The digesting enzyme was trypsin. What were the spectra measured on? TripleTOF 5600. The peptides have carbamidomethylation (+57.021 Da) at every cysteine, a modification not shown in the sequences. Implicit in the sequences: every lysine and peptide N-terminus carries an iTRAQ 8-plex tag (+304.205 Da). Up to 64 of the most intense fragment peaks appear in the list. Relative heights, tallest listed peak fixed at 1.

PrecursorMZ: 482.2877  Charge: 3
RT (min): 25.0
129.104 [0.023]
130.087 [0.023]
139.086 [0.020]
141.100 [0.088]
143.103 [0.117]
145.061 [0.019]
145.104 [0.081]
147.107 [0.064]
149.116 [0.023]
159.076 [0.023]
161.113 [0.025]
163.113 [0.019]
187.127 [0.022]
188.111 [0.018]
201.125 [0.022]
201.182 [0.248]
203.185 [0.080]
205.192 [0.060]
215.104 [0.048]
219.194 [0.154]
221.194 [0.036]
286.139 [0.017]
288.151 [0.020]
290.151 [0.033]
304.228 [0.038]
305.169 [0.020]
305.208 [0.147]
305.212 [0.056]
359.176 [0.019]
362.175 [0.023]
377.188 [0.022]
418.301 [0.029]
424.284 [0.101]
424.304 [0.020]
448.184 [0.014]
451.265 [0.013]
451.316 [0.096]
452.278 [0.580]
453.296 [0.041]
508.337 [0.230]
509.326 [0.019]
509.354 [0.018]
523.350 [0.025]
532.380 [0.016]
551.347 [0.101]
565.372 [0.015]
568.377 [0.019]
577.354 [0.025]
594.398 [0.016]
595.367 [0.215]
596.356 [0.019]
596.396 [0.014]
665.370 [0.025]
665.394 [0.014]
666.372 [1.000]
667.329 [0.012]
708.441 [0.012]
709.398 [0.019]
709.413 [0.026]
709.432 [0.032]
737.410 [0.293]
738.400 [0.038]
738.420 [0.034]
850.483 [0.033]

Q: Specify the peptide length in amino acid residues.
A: Residues: 8.

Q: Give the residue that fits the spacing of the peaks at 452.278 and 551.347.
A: Delta = 99.069; match: valine (V) (residue mass 99.068).

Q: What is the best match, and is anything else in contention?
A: FVDALSGK
Match confidence: 0.99
Other contenders: none

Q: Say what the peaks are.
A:
b3 666.372
b1 452.278
b4 737.410
y2 508.337
y3 595.367
a1 424.284
b2 551.347
y1 451.316
intact tag 305.212
b4+i 738.420
a4 709.413
a2 523.350
y3-H2O 577.354
internal-SG 145.061
internal-VDA 286.139

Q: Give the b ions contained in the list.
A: b1, b2, b3 and b4.

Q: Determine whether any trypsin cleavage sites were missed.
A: No missed sites.

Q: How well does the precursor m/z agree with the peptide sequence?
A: m/z (calc) = 482.2922; error = -9.3 ppm.

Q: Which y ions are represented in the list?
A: y1, y2 and y3.